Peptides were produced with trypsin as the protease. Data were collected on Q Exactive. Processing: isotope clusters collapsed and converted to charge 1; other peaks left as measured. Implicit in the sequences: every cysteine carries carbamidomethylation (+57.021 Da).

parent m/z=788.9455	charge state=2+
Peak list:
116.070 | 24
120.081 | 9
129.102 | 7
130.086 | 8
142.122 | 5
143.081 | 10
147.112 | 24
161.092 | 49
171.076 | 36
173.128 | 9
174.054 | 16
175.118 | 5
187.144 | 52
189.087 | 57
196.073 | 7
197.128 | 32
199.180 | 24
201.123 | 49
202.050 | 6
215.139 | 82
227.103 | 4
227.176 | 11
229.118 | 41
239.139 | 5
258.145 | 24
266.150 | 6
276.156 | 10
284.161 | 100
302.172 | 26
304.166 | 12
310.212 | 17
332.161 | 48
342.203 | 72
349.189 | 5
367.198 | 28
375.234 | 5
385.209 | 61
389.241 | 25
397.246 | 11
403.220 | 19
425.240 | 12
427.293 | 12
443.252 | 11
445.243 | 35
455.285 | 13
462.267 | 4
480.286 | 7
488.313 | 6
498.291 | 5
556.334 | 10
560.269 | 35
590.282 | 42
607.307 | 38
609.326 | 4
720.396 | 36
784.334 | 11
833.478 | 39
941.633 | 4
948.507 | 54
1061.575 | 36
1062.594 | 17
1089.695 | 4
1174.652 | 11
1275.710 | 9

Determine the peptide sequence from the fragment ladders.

The neutral mass calculated from the precursor m/z 788.9455 and charge 2+ is 1575.876 Da.

y ladder as read from the C-terminus, with water plus a proton (19.018) as the base:
y1 147.112: +128.094 = K
y2 276.156: +129.044 = E
y3 389.241: +113.085 = L/I
y? 607.307: +218.066 = a gap, perhaps A + M(+15.99), or M + S
y? 720.396: +113.089 = L/I
y? 833.478: +113.082 = L/I
y? 948.507: +115.029 = D
y? 1061.575: +113.068 = L/I
y? 1174.652: +113.077 = L/I
y? 1275.710: +101.058 = T
From: last y ion; to: whole peptide (MH+); difference: 301.17 = a gap, left open

b ions: N-terminus first, starting mass one proton (1.007):
b2 189.087: +188.080 = a gap, perhaps G + M, or S + T
b3 302.172: +113.085 = L/I
b4 403.220: +101.048 = T

Putting the steps together: <gap 188.080>LTLLDLL<gap 218.066>LEK. This is not a full sequence. L is written for L/I.

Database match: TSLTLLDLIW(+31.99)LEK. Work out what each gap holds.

188.080: TS, 188.080 by calculation
218.066: W(+31.99), 218.069 by calculation
Calculated mass 1575.876 Da; observed 1575.876 Da.

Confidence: 90%
Labelled peaks: 129.102: y1-H2O, 130.086: y1-NH3, 147.112: y1, 161.092: a2, 171.076: b2-H2O, 173.128: internal SL-CO, 187.144: internal LT-CO, 189.087: b2, 197.128: internal LT-H2O, 199.180: internal LL-CO, 201.123: internal SL, 215.139: internal LT, 227.176: internal LL, 229.118: internal LD, 258.145: y2-H2O, 276.156: y2, 284.161: b3-H2O, 302.172: b3, 304.166: internal IW(+31.99)-CO, 332.161: internal IW(+31.99), 342.203: internal LLD, 385.209: b4-H2O, 389.241: y3, 403.220: b4, 443.252: internal TLLD, 445.243: internal LIW(+31.99), 455.285: internal LLDL, 498.291: b5-H2O, 560.269: internal DLIW(+31.99), 590.282: y4-NH3, 607.307: y4, 720.396: y5, 833.478: y6, 948.507: y7, 1061.575: y8, 1174.652: y9, 1275.710: y10